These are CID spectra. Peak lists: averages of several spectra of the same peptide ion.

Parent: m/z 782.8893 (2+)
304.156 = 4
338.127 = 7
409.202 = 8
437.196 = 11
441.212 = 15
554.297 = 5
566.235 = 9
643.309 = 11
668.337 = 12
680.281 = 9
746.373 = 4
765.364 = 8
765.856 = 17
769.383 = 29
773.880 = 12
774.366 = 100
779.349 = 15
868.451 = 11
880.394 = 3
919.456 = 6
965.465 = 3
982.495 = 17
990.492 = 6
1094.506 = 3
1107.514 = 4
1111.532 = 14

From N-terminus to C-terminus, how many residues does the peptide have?
13 residues.

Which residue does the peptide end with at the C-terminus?
Arginine (R)

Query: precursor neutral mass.
First m/z − 1.00728, then × 2: 1563.764 Da.

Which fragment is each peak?
ion	m/z
y2+	304.156
b3-NH3+	338.127
b4-NH3+	437.196
y3+	441.212
y4+	554.297
b5-NH3+	566.235
y5+	668.337
b6-NH3+	680.281
y6+	769.383
precursor-H2O++	773.880
precursor-NH3++	774.366
b7-NH3+	779.349
y7+	868.451
b8-NH3+	880.394
y8-NH3+	965.465
y8+	982.495
y9-NH3+	1094.506
b10-NH3+	1107.514
y9+	1111.532

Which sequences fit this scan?
QPEVENVTNIHER
Conf.: high

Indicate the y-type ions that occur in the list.
y2, y3, y4, y5, y6, y7, y8 and y9.

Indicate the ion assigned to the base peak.
m/z 774.366: precursor-NH3++, the whole peptide after loss of ammonia.

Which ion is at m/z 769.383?
Ion y6+ is the peak at m/z 769.383: the last 6 residues (TNIHER), charge 1+.